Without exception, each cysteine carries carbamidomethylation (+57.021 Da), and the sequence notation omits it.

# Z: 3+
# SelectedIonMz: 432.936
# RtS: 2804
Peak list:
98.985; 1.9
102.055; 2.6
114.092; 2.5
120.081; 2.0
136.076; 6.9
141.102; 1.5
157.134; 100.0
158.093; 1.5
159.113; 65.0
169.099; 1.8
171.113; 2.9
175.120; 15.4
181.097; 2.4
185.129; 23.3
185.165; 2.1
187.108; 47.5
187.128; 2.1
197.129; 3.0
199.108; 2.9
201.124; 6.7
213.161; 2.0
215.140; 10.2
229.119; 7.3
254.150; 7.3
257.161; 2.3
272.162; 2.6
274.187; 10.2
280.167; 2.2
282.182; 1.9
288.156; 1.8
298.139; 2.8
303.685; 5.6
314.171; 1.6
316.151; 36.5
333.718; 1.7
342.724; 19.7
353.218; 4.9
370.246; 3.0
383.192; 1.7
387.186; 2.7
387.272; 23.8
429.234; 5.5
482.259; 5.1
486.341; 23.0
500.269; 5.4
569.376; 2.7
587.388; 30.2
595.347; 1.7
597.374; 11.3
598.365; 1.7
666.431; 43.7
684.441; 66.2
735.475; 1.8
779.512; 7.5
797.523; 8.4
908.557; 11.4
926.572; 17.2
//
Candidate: AISVELPTVLVR
ID confidence: 99%
Mods: none
Elemental formula: C59H105N15O17
Cleavages seen: 10 of 11
Identified fragments: 175.120 y1, 274.187 y2, 387.272 y3, 486.341 y4, 587.388 y5, 684.441 y6, 342.724 y6++, 797.523 y7, 926.572 y8, 185.129 b2, 272.162 b3, 500.269 b5, 158.093 y1-NH3, 257.161 y2-NH3, 370.246 y3-NH3, 569.376 y5-H2O, 666.431 y6-H2O, 333.718 y6-H2O++, 779.512 y7-H2O, 908.557 y8-H2O, 254.150 b3-H2O, 353.218 b4-H2O, 482.259 b5-H2O, 595.347 b6-H2O, 157.134 a2, 159.113 internal SV-CO, 169.099 internal SV-H2O, 171.113 internal PT-CO, 181.097 internal PT-H2O, 185.165 internal VL-CO, 187.108 internal SV, 199.108 internal PT, 201.124 internal IS, 213.161 internal VL, 229.119 internal VE, 298.139 internal SVE-H2O, 316.151 internal SVE, 429.234 internal ISVE, 102.055 immonium E

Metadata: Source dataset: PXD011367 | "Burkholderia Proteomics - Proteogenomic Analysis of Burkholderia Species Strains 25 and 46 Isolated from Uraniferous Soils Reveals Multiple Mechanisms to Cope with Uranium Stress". Material from Burkholderia sp. H5.7(2011) was analysed. Proteins were digested with trypsin. Spectrometer: Q Exactive.